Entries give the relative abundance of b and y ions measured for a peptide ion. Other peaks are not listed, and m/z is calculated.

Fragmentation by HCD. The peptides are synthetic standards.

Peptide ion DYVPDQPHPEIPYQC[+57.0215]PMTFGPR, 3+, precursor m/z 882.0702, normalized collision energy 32
175.119 10 y1
272.172 4 y2
279.098 100 b2
378.166 5 b3
403.205 4 y7++
483.220 3 y8++
547.250 10 y9++
577.309 3 y5
677.308 13 y11++
708.350 5 y6
805.403 53 y7
915.427 18 y15++
963.953 9 y16++
965.433 29 y8
1093.492 18 y9
1134.022 74 y19++
1178.511 6 b10
1256.555 4 y10
1353.608 28 y11
1692.787 20 y14

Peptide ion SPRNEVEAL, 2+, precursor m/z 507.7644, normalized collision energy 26
132.102 35 y1
203.139 47 y2
292.643 4 b5++
332.182 6 y3
341.193 1 b3
342.177 11 b6++
406.698 37 b7++
442.217 26 b8++
455.236 1 b4
584.279 17 b5
683.347 39 b6
812.390 100 b7
883.427 61 b8

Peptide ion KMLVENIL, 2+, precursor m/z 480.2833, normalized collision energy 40
132.102 100 y1
245.186 12 y2
260.143 9 b2
373.227 34 b3
472.295 43 b4
601.338 29 b5
715.381 45 b6
828.465 5 b7

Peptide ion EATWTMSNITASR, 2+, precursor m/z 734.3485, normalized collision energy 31
175.119 9 y1
201.087 14 b2
262.151 5 y2
302.135 14 b3
333.188 9 y3
434.236 21 y4
547.320 9 y5
589.262 1 b5
661.363 16 y6
748.395 56 y7
879.435 68 y8
980.483 100 y9
1166.562 29 y10
1267.610 8 y11

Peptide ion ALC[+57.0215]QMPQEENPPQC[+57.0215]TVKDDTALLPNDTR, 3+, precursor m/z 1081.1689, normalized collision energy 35
175.119 10 y1
185.128 16 b2
276.167 91 y2
345.159 36 b3
391.194 4 y3
473.218 24 b4
505.237 5 y4
602.289 100 y5
604.258 19 b5
679.849 3 y12++
715.373 29 y6
828.457 11 y7
899.495 10 y8
972.478 10 y17++
1000.542 23 y9
1021.005 78 y18++
1078.026 6 y19++
1115.569 16 y10
1142.547 6 y20++
1207.069 4 y21++
1230.596 18 y11
1319.624 14 y23++
1320.609 37 b23++
1358.691 9 y12
1457.759 5 y13
1558.807 3 y14
1718.838 3 y15

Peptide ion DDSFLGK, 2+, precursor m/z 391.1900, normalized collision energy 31
147.113 52 y1
204.134 100 y2
231.061 40 b2
276.163 1 y5++
317.218 64 y3
318.093 6 b3
464.287 23 y4
551.319 46 y5
666.346 19 y6